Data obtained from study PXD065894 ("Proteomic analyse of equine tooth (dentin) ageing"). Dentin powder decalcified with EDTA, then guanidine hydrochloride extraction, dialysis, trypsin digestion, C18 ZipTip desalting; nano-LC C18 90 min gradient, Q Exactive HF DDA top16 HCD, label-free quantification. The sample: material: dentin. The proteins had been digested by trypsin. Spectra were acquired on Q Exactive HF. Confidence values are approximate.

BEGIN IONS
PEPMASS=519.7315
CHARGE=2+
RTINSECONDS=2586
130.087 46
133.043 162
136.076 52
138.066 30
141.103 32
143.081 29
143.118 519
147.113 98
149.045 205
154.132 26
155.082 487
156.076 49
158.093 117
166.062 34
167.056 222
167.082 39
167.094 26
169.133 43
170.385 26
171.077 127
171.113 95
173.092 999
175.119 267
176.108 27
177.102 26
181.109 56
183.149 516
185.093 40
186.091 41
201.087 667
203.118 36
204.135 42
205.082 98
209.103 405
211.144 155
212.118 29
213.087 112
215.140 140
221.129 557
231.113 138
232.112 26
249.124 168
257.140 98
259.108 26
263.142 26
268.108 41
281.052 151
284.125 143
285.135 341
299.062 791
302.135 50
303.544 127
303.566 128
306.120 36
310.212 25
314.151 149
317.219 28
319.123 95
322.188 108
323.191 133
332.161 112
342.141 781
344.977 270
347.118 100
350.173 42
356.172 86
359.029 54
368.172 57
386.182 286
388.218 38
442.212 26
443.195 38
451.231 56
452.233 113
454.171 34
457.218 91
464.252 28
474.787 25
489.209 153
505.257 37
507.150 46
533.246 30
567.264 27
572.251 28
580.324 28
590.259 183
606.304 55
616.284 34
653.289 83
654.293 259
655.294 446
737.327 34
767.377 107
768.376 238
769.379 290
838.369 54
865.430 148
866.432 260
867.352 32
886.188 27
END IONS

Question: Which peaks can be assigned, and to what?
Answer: 205.08: y2 +AD | 342.14: y3 +H | 489.21: y4 +F | 590.26: y5 +T | 737.33: y6 +F | 838.37: y7 +T | 201.09: b2 +AE | 302.14: b3 +T | 572.25: y5-H2O | 284.13: b3-H2O | 173.09: a2 | 332.16: TFT-H2O internal | 350.17: TFT internal | 356.17: FHA internal | 368.17: TFH-H2O internal | 386.18: TFH internal | 457.22: TFHA internal

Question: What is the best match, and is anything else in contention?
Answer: AETFTFHAD
Conf.: almost certain, 99%

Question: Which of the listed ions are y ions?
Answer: y2, y3, y4, y5, y6 and y7.

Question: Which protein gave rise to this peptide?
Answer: Albumin (ALB, P35747), residues 527 to 535; it is shared, with other genes numbering 1.

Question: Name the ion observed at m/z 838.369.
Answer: The peak at m/z 838.369 belongs to y7, i.e. the last 7 residues (TFTFHAD), charge 1+.